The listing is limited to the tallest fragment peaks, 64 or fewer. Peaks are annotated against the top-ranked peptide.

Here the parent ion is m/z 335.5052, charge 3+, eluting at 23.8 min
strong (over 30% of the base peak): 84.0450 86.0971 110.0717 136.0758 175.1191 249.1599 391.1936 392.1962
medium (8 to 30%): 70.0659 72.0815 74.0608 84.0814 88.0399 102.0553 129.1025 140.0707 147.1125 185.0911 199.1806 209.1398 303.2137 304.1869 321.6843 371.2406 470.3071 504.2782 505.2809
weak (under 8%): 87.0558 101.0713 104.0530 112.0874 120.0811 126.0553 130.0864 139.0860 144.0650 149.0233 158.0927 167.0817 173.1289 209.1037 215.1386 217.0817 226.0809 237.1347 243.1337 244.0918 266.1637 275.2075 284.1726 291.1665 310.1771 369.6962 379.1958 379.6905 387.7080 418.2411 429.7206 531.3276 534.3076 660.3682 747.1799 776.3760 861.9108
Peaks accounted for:
T immonium	74.0608
E-H2O immonium	84.0450
K-NH3 immonium	84.0814
L/I immonium	86.0971
N immonium	87.0558
D immonium	88.0399
a1	102.0553
R-NH3 immonium	112.0874
y1-NH3	158.0927
y1	175.1191
y4²⁺	266.1637
y2	303.2137
y5-H2O²⁺	321.6843
y6-NH3²⁺	379.1958
y6²⁺	387.7080
y3	418.2411
y7-NH3²⁺	429.7206
y4	531.3276
y5	660.3682
Peptide call: ETNELDKR
P(correct): 99%
Modified residues: none
Molecular formula: C40H69N13O17
Theoretical neutral mass: 1003.4934 Da
Precursor mass error: +0.3 ppm
Explained intensity: 38%
Bonds covered: 6 of 7
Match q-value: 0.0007
From protein: Serine/threonine-protein kinase PSK2 (PSK2, Q08217)
Protein positions: 806-813
Neutral mass: 1003.494 Da
Stretches of unproven order: E1-T2

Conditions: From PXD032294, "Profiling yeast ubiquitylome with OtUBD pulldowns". Origin (species): Saccharomyces cerevisiae. Sample conditions: material: whole cell lysate, affinity pulldown eluate; medium: YPD; time: mid-exponential phase. The proteins had been digested by trypsin. Instrument used: Q Exactive.